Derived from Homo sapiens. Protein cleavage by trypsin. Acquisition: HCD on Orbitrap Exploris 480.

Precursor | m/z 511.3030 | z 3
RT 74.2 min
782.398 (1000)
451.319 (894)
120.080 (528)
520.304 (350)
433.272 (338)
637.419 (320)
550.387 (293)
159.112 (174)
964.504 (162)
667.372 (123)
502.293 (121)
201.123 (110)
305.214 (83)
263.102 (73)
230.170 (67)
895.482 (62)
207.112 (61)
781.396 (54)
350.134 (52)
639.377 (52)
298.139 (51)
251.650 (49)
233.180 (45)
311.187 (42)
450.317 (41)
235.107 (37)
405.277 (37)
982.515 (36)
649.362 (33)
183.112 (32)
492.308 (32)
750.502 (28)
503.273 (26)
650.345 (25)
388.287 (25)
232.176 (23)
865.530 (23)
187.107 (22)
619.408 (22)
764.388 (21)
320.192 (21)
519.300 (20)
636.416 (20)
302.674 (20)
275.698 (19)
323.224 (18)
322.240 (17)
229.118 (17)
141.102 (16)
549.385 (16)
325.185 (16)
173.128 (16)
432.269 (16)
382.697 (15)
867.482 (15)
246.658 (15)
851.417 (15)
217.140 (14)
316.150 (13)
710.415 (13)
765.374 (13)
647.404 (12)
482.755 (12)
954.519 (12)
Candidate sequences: {"[TMTpro]-QSFDLSVK[TMTpro]": 0.99}
Modifications: a TMTpro tag on the N-terminus and a TMTpro tag on K8; Formula: C57[13C]14H116N12[15N]4O20; Monoisotopic mass: 1530.8903 Da; Share of listed intensity explained: 90%; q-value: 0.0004; Taxon: Homo sapiens; Order taken from the database: none
Identified fragments:
  120.080 immonium F
  159.112 int. SV-CO
  173.128 int. LS-CO
  183.112 int. LS-H2O
  187.107 int. SV
  201.123 int. LS
  207.112 int. SF-CO
  229.118 int. DL
  235.107 int. SF
  263.102 int. FD
  275.698 y2^2+
  298.139 int. DLS-H2O
  305.214 intact tag
  316.150 int. DLS
  350.134 int. SFD
  405.277 a1
  433.272 b1
  451.319 y1
  492.308 a2
  502.293 b2-H2O
  503.273 b2-NH3
  520.304 b2
  550.387 y2
  619.408 y3-H2O
  637.419 y3
  639.377 a3
  649.362 b3-H2O
  650.345 b3-NH3
  667.372 b3
  750.502 y4
  764.388 b4-H2O
  765.374 b4-NH3
  782.398 b4
  865.530 y5
  867.482 a5
  895.482 b5
  954.519 a6
  964.504 b6-H2O
  982.515 b6